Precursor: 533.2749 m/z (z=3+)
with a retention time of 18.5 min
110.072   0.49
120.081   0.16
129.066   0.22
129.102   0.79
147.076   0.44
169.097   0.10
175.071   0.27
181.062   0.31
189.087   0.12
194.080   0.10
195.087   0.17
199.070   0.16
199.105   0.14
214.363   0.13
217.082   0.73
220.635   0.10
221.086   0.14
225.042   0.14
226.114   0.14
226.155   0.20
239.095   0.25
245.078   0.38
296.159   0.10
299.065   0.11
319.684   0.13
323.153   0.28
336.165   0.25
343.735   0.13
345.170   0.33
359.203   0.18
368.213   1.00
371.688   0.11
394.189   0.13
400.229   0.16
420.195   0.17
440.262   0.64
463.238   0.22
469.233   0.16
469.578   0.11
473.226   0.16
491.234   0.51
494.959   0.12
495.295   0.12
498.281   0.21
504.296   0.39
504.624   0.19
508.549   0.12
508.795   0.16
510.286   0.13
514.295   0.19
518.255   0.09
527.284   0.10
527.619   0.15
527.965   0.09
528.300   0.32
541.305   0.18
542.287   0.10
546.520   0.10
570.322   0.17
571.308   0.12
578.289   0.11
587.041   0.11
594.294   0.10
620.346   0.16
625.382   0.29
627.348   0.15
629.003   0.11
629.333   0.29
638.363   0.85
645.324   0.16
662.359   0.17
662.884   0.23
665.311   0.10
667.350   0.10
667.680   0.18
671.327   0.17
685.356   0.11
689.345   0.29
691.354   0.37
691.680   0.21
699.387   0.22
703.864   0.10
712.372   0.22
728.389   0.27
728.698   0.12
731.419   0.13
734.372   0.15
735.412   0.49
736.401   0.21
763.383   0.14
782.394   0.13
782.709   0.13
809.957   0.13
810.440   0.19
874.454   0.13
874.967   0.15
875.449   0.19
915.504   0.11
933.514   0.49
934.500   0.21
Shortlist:
#1 SSPAGGHAPTPPTPAPR 0.90
Mods: none
Precursor mass error: +1.3 ppm
Backbone bonds with an ion: 7 of 16
Protein's organism: Homo sapiens
Stretches of unproven order: P3-G6, H7-A8, P9-T10, P14-R17
Fragment ions: 440.262 y4 | 220.635 y4++ | 541.305 y5 | 638.363 y6 | 319.684 y6++ | 735.412 y7 | 368.213 y7++ | 933.514 y9 | 571.308 y11++ | 712.372 y15++ | 175.071 b2 | 665.311 b8 | 620.346 y6-H2O | 359.203 y7-H2O++ | 915.504 y9-H2O | 703.864 y15-NH3++ | 147.076 a2 | 296.159 int. PTP | 420.195 int. PAGGH | 491.234 int. PAGGHA | 110.072 imm H

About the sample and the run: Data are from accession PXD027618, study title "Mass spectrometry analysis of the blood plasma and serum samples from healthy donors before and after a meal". The sample originates from Homo sapiens. Sample conditions: material: blood serum; clinical group: healthy; extract: endogenous peptides (below 10 kDa ultrafiltrate, C18 desalted). Measurement was carried out with no protease digestion. Note that the instrument was Q Exactive HF.